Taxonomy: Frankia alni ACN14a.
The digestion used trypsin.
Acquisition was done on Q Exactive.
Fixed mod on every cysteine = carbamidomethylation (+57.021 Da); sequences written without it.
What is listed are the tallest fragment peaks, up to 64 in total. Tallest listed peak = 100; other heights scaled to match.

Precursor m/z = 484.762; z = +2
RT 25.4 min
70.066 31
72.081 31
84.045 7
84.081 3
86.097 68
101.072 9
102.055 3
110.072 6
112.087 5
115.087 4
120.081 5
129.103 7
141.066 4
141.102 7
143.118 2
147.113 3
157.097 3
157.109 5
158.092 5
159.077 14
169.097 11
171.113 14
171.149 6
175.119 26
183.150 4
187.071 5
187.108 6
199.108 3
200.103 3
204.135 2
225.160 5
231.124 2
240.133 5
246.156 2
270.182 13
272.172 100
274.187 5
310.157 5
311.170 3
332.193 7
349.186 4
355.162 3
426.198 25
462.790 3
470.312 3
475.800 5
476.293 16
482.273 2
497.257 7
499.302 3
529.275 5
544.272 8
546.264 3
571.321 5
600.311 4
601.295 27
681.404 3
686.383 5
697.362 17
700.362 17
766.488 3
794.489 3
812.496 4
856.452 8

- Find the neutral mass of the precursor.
  The m/z less the proton mass (1.00728), all multiplied by 2, is 967.509 Da.

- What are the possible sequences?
  TGLPAAADPR
P(correct): 99%
Next best: -

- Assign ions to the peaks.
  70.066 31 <Imm-P>
72.081 31 <n/a>
84.045 7 <n/a>
84.081 3 <n/a>
86.097 68 <Imm-L/I>
101.072 9 <n/a>
102.055 3 <n/a>
110.072 6 <n/a>
112.087 5 <Imm-R-NH3>
115.087 4 <n/a>
120.081 5 <n/a>
129.103 7 <n/a>
141.066 4 <b2-H2O>
141.102 7 <int PA-CO>
143.118 2 <int GL-CO>
147.113 3 <n/a>
157.097 3 <n/a>
157.109 5 <y1-H2O>
158.092 5 <y1-NH3>
159.077 14 <b2>
169.097 11 <int PA>
171.113 14 <int GL>
171.149 6 <n/a>
175.119 26 <y1>
183.150 4 <n/a>
187.071 5 <int AD>
187.108 6 <n/a>
199.108 3 <n/a>
200.103 3 <n/a>
204.135 2 <n/a>
225.160 5 <n/a>
231.124 2 <n/a>
240.133 5 <int PAA>
246.156 2 <n/a>
270.182 13 <n/a>
272.172 100 <y2>
274.187 5 <n/a>
310.157 5 <n/a>
311.170 3 <int PAAA>
332.193 7 <n/a>
349.186 4 <y7++>
355.162 3 <int AADP>
426.198 25 <int PAAAD>
462.790 3 <n/a>
470.312 3 <n/a>
475.800 5 <n/a>
476.293 16 <n/a>
482.273 2 <n/a>
497.257 7 <n/a>
499.302 3 <n/a>
529.275 5 <y5>
544.272 8 <n/a>
546.264 3 <n/a>
571.321 5 <n/a>
600.311 4 <y6>
601.295 27 <n/a>
681.404 3 <n/a>
686.383 5 <n/a>
697.362 17 <n/a>
700.362 17 <n/a>
766.488 3 <n/a>
794.489 3 <n/a>
812.496 4 <n/a>
856.452 8 <n/a>

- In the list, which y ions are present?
  y1, y2, y5, y6 and y7.

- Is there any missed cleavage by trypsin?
  No.

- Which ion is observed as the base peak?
  The ion at m/z 272.172 is y2, corresponding to the last 2 residues (PR), charge 1+.

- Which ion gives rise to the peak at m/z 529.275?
  m/z 529.275 represents y5, namely the last 5 residues (AADPR), charge 1+.